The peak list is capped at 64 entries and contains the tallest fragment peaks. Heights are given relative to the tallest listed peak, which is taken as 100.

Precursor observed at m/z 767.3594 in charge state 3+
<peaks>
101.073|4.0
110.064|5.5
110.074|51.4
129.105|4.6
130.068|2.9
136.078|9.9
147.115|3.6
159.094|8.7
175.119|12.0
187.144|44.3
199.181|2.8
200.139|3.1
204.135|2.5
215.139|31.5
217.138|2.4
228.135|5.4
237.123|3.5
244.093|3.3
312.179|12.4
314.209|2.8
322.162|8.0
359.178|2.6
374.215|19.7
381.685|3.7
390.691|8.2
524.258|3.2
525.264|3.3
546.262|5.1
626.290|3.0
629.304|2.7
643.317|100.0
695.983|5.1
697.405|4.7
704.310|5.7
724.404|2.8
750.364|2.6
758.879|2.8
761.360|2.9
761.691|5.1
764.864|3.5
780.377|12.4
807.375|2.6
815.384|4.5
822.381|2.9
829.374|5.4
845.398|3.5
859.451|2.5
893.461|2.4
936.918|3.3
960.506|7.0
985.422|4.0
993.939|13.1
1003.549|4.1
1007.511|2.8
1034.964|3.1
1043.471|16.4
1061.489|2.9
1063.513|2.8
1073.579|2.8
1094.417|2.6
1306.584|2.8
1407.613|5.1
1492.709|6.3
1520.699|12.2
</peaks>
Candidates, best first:
- TLVNNDDRDSYNLHPGDAQR, probability 99%
Mods: none | Mass error: -0.6 ppm | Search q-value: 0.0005 | Peptide ends: one end was not made by the enzyme | Order taken from the database: T1-L2, N5-D6, R8-D9, S10-Y11, G16-D17, A18-Q19
Marked peaks:
643.317  y6
110.074  immonium H
187.144  a2
215.139  b2
374.215  y3
1043.471  b9
993.939  y17++
780.377  y7
1520.699  b13
175.119  y1
136.078  immonium Y
390.691  y7++
322.162  y6++
1492.709  a13
704.310  b12++
228.135  internal NL
546.262  y5
1407.613  b12
761.691  p-NH3+++
695.983  y18+++
985.422  y17-NH3++
381.685  y7-H2O++
764.864  y13++
936.918  y16++
525.264  b5-NH3
244.093  internal GDA
200.139  internal NL-CO
1034.964  y18-NH3++
626.290  y6-NH3
761.360  p-H2O+++
822.381  y14++
314.209  b3
1007.511  y9
629.304  y11++
893.461  y8

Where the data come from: Digestion: trypsin. How were the ions fragmented? By HCD.